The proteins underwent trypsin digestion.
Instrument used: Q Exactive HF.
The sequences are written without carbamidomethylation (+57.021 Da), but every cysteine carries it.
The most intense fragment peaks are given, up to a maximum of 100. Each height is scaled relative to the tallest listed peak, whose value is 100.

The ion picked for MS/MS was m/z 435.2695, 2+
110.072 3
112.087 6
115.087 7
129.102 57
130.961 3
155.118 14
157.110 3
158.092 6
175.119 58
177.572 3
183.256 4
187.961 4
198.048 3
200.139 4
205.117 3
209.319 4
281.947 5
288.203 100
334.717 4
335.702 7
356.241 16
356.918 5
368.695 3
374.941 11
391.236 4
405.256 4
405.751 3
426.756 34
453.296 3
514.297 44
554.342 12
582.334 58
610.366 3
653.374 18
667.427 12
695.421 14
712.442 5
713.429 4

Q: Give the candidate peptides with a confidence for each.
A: AKRPELR
P(correct): 95%
Alternatives: none close

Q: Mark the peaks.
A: {"112.087": "imm(R-NH3)", "157.110": "y1-H2O", "158.092": "y1-NH3", "175.119": "y1", "200.139": "b2", "288.203": "y2", "335.702": "y5++", "356.241": "b3", "391.236": "y6-NH3++", "426.756": "p-NH3++", "453.296": "b4", "514.297": "y4", "554.342": "a5", "582.334": "b5", "653.374": "y5-NH3", "667.427": "a6", "695.421": "b6"}